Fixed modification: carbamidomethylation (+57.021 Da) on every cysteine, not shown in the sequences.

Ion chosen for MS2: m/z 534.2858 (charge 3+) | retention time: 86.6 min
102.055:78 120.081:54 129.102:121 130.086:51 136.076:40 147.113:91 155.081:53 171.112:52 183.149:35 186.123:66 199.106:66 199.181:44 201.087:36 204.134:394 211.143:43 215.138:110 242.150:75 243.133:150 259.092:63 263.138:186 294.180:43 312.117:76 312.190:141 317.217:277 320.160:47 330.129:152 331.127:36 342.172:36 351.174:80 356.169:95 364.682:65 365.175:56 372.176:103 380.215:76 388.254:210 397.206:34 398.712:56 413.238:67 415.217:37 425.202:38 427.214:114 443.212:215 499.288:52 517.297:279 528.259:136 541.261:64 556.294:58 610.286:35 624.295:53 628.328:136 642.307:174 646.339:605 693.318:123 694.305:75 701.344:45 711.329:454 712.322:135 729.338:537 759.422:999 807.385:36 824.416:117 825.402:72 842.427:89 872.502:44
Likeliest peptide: TPLTDNSIIEEALGK (confidence 98%)
Mods: none
Molecular formula: C69H117N17O26
Calculated mass: 1599.8356 Da
Bond coverage: 12 of 14
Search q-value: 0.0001
Taxon: Marchantia polymorpha
Precursor neutral mass: 1599.836 Da
Residues whose order the peaks leave open: T1-P2, D5-N6
Ion assignments:
ion	m/z
E immonium	102.055
y1-H2O	129.102
y1-NH3	130.086
y1	147.113
a2	171.112
int. PL-CO	183.149
y2-H2O	186.123
b2	199.106
int. EA	201.087
y2	204.134
int. PL	211.143
int. LT	215.138
int. ALG	242.150
int. IE	243.133
int. EE	259.092
b3-H2O	294.180
int. EEA-H2O	312.117
b3	312.190
y3	317.217
int. EEA	330.129
int. IEE	372.176
y7^2+	380.215
y4	388.254
b4	413.238
int. PLTD	427.214
int. IEEA	443.212
y5-H2O	499.288
y5	517.297
int. PLTDN	541.261
b6-H2O	624.295
y6-H2O	628.328
b6	642.307
y6	646.339
a7	701.344
b7-H2O	711.329
b7	729.338
y7	759.422
b8-H2O	824.416
b8-NH3	825.402
b8	842.427
y8	872.502

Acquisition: Origin (species): Marchantia polymorpha. Sample conditions: run type: fraction series; material: thallus with rhizoids; pooled conditions: Tak-1, Tak-2, Mpfer-1, Mpmri-1; extract: strong cation exchange fractionation; fraction: SCX fraction 5. Cleavage enzyme: trypsin. Mass spectrometer: Q Exactive Plus. Fragmentation method: HCD.